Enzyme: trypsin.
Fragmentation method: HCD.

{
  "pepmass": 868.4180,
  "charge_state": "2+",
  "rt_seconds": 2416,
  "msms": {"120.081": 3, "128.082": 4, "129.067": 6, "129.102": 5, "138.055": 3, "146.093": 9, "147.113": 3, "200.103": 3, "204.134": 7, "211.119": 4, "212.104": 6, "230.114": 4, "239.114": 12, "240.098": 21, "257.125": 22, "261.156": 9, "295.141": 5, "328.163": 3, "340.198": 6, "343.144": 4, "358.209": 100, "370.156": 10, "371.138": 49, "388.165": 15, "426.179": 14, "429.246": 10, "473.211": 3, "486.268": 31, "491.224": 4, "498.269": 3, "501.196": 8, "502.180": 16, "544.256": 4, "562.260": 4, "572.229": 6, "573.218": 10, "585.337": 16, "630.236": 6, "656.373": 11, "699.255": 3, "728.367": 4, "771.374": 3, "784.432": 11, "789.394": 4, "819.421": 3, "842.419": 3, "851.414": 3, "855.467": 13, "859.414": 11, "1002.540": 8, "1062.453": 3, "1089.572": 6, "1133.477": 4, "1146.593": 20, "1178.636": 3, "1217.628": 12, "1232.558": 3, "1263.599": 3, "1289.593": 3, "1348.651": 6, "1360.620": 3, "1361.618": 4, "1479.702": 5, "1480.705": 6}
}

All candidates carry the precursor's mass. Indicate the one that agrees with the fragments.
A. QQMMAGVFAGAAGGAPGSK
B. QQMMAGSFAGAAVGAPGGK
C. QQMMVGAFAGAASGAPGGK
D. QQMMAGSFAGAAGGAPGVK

Candidate B. For the b and y ions, the match counts are 8 for A, 17 for B, 11 for C and 13 for D.

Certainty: 99%
Peaks accounted for: F immonium 120.08; int. AG 129.07; y1-H2O 129.10; y1 147.11; int. AGA 200.10; y2 204.13; int. PGG 212.10; b2-H2O 239.11; b2-NH3 240.10; b2 257.13; y3 261.16; y4-H2O 340.20; y4 358.21; b3-H2O 370.16; b3-NH3 371.14; b3 388.17; y5 429.25; y6 486.27; b4-H2O 501.20; b4-NH3 502.18; b5-H2O 572.23; b5-NH3 573.22; y7 585.34; b6-NH3 630.24; y8 656.37; y10 784.43; y11 855.47; precursor-H2O^2 859.41; y12 1002.54; b11-H2O 1062.45; y13 1089.57; y14 1146.59; y15 1217.63; b13-H2O 1232.56; b15-H2O 1360.62; b15-H2O+i 1361.62; y17 1479.70; y17+i 1480.71